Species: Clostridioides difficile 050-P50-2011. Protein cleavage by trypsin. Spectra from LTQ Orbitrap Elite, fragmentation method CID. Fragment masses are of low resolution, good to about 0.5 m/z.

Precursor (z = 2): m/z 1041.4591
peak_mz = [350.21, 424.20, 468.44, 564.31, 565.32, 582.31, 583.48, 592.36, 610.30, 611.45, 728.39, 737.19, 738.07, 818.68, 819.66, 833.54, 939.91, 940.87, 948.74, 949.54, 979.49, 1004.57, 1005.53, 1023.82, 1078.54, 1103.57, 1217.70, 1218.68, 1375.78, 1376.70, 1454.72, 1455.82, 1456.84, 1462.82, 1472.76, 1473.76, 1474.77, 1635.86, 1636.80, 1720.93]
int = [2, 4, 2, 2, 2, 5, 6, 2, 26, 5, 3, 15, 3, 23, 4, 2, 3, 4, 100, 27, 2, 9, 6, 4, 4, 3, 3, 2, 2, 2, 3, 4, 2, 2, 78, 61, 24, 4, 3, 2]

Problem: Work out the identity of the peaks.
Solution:
| m/z | ion |
|---|---|
| 583.48 | y5 |
| 833.54 | y7 +SY |
| 1004.57 | y9 +GN |
| 1103.57 | y10 +V |
| 1217.70 | y11 +N |
| 1375.78 | y13 +GT |
| 1472.76 | y14 +P |
| 737.19 | y14++ |
| 1635.86 | y15 +Y |
| 818.68 | y15++ |
| 948.74 | y17++ +PY |
| 610.30 | b5 |
| 979.49 | b9 |
| 1078.54 | b10 +V |
| 728.39 | y6-H2O |
| 1454.72 | y14-H2O |
| 1455.82 | y14-NH3 |
| 592.36 | b5-H2O |
| 582.31 | a5 |
| 611.45 | b5 iso1 |
| 1005.53 | y9 iso1 |
| 1218.68 | y11 iso1 |
| 1376.70 | y13 iso1 |
| 1456.84 | y14-NH3 iso1 |
| 1473.76 | y14 iso1 |
| 1636.80 | y15 iso1 |

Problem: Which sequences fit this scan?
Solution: GEPYYPGTNVGNSYGYSEK
Estimated confidence: 99%

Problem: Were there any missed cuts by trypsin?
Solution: None.

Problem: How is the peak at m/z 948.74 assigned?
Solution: The ion y17++ accounts for m/z 948.74: the last 17 residues (PYYPGTNVGNSYGYSEK), charge 2+.